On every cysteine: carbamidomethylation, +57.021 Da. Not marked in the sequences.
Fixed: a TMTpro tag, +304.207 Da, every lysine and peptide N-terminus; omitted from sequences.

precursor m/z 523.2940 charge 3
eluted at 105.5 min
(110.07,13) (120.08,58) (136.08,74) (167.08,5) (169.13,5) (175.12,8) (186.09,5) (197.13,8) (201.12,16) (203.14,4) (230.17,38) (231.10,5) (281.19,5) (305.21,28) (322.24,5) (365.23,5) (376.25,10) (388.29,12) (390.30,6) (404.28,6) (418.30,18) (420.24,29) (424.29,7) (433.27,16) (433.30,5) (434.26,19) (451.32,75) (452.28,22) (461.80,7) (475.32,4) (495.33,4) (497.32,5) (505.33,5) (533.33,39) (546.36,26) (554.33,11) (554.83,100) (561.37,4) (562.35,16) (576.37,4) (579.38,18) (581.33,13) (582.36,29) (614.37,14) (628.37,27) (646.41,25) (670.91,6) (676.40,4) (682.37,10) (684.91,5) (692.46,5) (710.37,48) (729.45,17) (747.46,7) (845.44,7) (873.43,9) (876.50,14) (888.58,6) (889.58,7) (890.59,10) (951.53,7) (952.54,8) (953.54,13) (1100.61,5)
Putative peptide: EFEYLMK [secure]
Monoisotopic mass: 1566.8613 Da
Cleavages seen: 6 of 6
Taxon: Homo sapiens
Order not shown by the fragments: none
Fragment matches:
y1	451.32
y2	582.36
b1	434.26
b2	581.33
b3	710.37
b4	873.43
a3	682.37
a4	845.44
imm F	120.08
imm Y	136.08
whole tag	305.21

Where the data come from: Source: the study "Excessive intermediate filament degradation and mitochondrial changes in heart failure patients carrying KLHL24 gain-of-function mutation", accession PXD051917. Organism: Homo sapiens. For digestion, trypsin was used. Precursors were fragmented using HCD; instrument: Orbitrap Exploris 480.